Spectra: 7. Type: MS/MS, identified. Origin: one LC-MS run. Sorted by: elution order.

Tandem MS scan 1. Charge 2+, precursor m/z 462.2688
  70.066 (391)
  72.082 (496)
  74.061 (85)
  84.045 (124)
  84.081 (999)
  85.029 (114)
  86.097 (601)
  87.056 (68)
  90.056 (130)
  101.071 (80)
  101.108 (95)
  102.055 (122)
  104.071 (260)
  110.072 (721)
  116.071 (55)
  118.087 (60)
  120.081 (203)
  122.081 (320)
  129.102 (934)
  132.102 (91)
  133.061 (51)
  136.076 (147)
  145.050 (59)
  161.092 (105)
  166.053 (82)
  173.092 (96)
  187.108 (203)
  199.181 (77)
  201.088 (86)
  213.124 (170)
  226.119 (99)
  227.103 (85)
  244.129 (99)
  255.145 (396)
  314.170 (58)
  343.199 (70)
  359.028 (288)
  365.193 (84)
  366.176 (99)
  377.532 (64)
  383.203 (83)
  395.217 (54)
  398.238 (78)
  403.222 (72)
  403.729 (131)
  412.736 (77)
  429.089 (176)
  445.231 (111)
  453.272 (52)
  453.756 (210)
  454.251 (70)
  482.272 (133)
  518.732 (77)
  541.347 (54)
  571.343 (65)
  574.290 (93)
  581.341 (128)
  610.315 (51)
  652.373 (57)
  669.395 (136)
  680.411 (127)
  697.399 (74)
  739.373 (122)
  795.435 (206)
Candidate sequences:
1. KDVVVQHV: 99%
PTMs: none; Error: -0.6 ppm; Residues whose order the peaks leave open: none
Interpreted peaks: 84.081 -> imm. K-NH3; 110.072 -> imm. H; 72.082 -> imm. V; 255.145 -> y2; 453.756 -> parent-NH3++; 795.435 -> y7; 213.124 -> b4-NH3++; 669.395 -> b6; 482.272 -> y4; 403.729 -> b7++; 581.341 -> y5; 680.411 -> y6; 84.045 -> imm. Q-NH3; 366.176 -> y3-NH3; 244.129 -> b2; 226.119 -> b2-H2O; 101.108 -> a1; 227.103 -> b2-NH3; 365.193 -> y3-H2O; 383.203 -> y3; 101.071 -> imm. Q; 343.199 -> b3; 118.087 -> y1; 314.170 -> internal DVV; 652.373 -> b6-NH3; 395.217 -> b7-NH3++

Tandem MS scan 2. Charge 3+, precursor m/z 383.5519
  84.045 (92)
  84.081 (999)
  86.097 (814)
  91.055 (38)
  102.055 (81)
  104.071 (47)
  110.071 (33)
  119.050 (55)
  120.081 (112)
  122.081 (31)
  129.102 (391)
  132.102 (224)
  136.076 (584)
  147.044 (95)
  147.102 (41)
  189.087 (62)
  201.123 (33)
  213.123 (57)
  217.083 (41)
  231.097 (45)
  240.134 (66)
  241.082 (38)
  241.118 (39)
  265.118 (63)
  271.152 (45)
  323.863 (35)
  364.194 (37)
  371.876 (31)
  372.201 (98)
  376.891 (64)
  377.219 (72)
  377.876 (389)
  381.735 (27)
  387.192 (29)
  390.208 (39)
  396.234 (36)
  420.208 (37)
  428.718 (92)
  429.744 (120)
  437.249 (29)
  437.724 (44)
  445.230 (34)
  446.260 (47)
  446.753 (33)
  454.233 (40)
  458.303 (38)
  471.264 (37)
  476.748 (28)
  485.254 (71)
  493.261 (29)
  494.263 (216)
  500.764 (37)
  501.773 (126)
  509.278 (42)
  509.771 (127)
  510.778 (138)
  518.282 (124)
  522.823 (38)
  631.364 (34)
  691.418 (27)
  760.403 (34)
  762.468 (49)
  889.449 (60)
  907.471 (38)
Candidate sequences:
1. KEEAFRQKL: 99%
PTMs: none; Error: -0.9 ppm; Residues whose order the peaks leave open: F5-Q7
Interpreted peaks: 84.081 -> imm. K-NH3; 86.097 -> imm. L/I; 377.876 -> parent-NH3+++; 132.102 -> y1; 510.778 -> y8++; 501.773 -> y8-H2O++; 120.081 -> imm. F; 372.201 -> b6-H2O++; 84.045 -> imm. E-H2O; 102.055 -> imm. E; 240.134 -> b2-H2O; 889.449 -> b7; 762.468 -> y6; 446.260 -> y7++; 509.278 -> b8++; 241.118 -> b2-NH3; 500.764 -> b8-NH3++; 445.230 -> b7++; 387.192 -> b3; 437.249 -> y7-H2O++; 691.418 -> y5; 381.735 -> y6++

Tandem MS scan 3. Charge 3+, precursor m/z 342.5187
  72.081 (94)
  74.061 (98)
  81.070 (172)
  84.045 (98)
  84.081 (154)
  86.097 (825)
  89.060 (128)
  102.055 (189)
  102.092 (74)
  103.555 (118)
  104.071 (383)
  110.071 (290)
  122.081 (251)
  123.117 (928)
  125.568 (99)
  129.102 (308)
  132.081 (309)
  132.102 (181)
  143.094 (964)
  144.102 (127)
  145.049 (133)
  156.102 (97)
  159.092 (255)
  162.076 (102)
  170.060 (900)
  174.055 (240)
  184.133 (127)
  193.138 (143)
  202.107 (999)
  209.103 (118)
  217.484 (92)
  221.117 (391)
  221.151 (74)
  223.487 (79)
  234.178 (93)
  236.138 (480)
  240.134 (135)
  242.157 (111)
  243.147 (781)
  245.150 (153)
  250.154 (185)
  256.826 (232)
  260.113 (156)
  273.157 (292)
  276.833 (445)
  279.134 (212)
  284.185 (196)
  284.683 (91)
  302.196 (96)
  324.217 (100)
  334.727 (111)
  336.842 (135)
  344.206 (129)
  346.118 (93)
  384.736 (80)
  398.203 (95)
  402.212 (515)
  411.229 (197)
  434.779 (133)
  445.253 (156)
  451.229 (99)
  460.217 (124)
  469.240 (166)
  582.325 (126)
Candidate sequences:
1. WEKIAHEL: 99%
PTMs: none; Error: +0.1 ppm; Residues whose order the peaks leave open: W1-K3, H6-E7
Interpreted peaks: 86.097 -> imm. L/I; 110.071 -> imm. H; 159.092 -> imm. W; 411.229 -> y7-H2O++; 102.055 -> imm. E; 132.102 -> y1; 469.240 -> y4; 84.081 -> imm. K-NH3; 336.842 -> parent-NH3+++; 582.325 -> y5; 451.229 -> y4-H2O; 84.045 -> imm. E-H2O; 398.203 -> y3

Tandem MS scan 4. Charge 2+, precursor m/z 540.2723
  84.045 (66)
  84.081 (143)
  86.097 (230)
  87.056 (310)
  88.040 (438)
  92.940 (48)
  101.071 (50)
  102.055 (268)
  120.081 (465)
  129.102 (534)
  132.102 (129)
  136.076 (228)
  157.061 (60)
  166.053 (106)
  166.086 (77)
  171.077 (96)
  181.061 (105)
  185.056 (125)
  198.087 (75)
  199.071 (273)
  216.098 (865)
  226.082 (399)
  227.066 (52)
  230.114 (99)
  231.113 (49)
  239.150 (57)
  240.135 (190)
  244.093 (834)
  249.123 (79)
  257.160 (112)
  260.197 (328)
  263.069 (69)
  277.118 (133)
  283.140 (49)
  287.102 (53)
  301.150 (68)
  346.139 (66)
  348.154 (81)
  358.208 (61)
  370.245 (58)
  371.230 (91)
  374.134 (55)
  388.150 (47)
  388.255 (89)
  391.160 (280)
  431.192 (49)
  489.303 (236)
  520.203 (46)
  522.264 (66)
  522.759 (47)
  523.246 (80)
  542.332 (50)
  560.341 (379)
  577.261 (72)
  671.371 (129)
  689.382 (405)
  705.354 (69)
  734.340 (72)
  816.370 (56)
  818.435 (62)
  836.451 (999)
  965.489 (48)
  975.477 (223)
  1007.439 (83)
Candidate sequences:
1. NEFEATQKL: 99%
PTMs: none; Error: +0.5 ppm; Residues whose order the peaks leave open: none
Interpreted peaks: 836.451 -> y7; 216.098 -> a2; 244.093 -> b2; 120.081 -> imm. F; 689.382 -> y6; 226.082 -> b2-H2O; 560.341 -> y5; 260.197 -> y2; 87.056 -> a1; 391.160 -> b3; 102.055 -> imm. E; 489.303 -> y4; 86.097 -> imm. L/I; 84.081 -> imm. K-NH3; 277.118 -> internal EF; 671.371 -> y6-H2O; 132.102 -> y1; 257.160 -> internal QK; 230.114 -> internal TQ; 371.230 -> y3-NH3; 388.255 -> y3; 348.154 -> internal FEA; 249.123 -> internal EF-CO; 301.150 -> internal ATQ; 84.045 -> imm. E-H2O; 818.435 -> y7-H2O; 358.208 -> internal TQK; 370.245 -> y3-H2O; 374.134 -> b3-NH3; 227.066 -> b2-NH3; 542.332 -> y5-H2O; 101.071 -> imm. Q; 283.140 -> internal ATQ-H2O; 965.489 -> y8; 520.203 -> b4

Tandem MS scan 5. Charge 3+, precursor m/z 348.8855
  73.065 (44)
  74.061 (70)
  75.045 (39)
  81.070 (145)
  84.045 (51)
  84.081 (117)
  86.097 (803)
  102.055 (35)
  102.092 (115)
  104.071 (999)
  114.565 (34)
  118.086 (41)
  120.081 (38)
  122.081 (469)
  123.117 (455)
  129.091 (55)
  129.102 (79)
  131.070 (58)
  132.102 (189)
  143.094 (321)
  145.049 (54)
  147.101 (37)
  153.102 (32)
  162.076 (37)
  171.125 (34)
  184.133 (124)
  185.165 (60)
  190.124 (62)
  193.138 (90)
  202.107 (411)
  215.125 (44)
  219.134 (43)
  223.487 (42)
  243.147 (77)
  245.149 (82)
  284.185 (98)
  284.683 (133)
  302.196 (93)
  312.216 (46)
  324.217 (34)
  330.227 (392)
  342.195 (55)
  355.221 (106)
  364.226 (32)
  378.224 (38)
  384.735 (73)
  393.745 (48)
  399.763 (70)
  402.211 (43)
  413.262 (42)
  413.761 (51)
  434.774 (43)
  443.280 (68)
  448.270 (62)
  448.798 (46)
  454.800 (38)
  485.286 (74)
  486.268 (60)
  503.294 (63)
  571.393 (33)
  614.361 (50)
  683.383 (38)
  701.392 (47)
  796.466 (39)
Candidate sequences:
1. RESIKLVSI: 98%
PTMs: none; Error: +0.7 ppm; Residues whose order the peaks leave open: R1-I4
Interpreted peaks: 86.097 -> imm. L/I; 132.102 -> y1; 84.081 -> imm. K-NH3; 355.221 -> b6-H2O++; 448.270 -> b8-H2O++; 486.268 -> b4; 84.045 -> imm. E-H2O; 413.761 -> b7++; 614.361 -> b5; 219.134 -> y2; 102.055 -> imm. E; 364.226 -> b6++

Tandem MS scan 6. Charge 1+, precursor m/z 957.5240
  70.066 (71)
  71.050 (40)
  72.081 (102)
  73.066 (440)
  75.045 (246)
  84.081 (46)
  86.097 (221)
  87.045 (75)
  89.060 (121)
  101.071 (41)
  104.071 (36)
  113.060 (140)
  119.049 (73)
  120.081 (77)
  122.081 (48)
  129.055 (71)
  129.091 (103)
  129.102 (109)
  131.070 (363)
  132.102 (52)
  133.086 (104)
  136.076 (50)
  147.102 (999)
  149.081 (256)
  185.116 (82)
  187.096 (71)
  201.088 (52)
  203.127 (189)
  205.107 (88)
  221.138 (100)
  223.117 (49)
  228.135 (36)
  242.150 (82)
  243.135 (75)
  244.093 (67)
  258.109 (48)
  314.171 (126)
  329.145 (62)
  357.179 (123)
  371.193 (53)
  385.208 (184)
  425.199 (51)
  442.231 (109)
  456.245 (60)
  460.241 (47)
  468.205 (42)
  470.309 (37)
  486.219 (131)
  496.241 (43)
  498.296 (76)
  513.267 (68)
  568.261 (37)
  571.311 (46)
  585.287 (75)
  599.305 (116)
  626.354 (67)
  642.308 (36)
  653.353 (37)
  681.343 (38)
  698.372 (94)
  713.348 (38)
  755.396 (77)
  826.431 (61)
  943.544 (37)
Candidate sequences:
1. AELALQEAI: 99%
PTMs: none; Error: -1.2 ppm; Residues whose order the peaks leave open: A1-E2
Interpreted peaks: 86.097 -> imm. L/I; 385.208 -> b4; 314.171 -> b3; 442.231 -> y4-H2O; 755.396 -> b7; 498.296 -> b5; 626.354 -> b6; 826.431 -> b8; 132.102 -> y1; 201.088 -> b2; 460.241 -> y4; 101.071 -> imm. Q

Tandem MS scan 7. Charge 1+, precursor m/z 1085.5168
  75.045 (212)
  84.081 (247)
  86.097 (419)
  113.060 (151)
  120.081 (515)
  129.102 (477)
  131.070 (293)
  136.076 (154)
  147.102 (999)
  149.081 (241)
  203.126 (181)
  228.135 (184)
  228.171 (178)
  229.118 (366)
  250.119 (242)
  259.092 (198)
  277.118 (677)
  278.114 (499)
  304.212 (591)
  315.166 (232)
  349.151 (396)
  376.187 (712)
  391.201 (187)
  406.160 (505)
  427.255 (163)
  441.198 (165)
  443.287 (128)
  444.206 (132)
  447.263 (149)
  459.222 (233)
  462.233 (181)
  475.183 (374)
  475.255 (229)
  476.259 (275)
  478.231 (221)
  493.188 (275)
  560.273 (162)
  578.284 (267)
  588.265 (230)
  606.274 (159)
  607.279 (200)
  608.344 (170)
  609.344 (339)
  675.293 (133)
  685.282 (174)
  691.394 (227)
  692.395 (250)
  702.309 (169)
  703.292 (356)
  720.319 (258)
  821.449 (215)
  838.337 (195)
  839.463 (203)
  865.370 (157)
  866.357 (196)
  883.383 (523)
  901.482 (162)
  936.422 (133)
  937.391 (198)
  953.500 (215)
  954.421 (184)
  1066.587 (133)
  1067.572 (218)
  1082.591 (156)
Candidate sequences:
1. FEESLNYAL: 99%
PTMs: none; Error: +1.7 ppm; Residues whose order the peaks leave open: F1-E2
Interpreted peaks: 277.118 -> b2; 883.383 -> b7; 120.081 -> imm. F; 406.160 -> b3; 86.097 -> imm. L/I; 349.151 -> internal NYA; 475.183 -> b4-H2O; 703.292 -> b6-NH3; 493.188 -> b4; 578.284 -> a5; 720.319 -> b6; 315.166 -> internal SLN; 588.265 -> b5-H2O; 478.231 -> internal SLNY; 937.391 -> b8-NH3; 866.357 -> b7-NH3; 391.201 -> internal LNY; 954.421 -> b8; 462.233 -> y4-H2O; 702.309 -> b6-H2O; 606.274 -> b5; 865.370 -> b7-H2O; 136.076 -> imm. Y; 444.206 -> internal ESLN

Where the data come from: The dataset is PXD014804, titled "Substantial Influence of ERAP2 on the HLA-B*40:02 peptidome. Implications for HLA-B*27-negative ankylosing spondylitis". The biological source of the sample is Homo sapiens. Conditions of this sample: strain: HMy2.C1R transfected with HLA-B*40:02; material: B lymphoblastoid cells; extract: HLA class I-bound peptides (W6/32 immunoaffinity, acid elution). No protease was used to prepare these peptides. Spectra were acquired by HCD fragmentation; the instrument was Q Exactive.